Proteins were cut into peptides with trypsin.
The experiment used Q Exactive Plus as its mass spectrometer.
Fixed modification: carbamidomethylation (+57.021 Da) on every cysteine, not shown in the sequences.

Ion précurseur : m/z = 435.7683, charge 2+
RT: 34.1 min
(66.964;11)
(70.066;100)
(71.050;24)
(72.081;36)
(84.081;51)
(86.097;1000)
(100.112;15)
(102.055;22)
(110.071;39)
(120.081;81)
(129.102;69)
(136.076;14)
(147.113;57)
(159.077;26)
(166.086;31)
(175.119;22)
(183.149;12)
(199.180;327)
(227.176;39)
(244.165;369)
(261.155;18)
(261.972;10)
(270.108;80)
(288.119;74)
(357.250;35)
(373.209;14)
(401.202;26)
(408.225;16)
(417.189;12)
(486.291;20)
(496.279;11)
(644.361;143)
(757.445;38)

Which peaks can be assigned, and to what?
147.113: y1
244.165: y2
357.250: y3
486.291: y4
644.361: y6
757.445: y7
227.176: b2
129.102: y1-H2O
496.279: b5-H2O
199.180: a2
159.077: GT internal
270.108: GTE-H2O internal
288.119: GTE internal
401.202: LGTE internal
70.066: imm(P)
84.081: imm(K-NH3)
86.097: imm(L/I)
102.055: imm(E)

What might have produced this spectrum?
* LLGTELPK - 99%

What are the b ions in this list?
b2.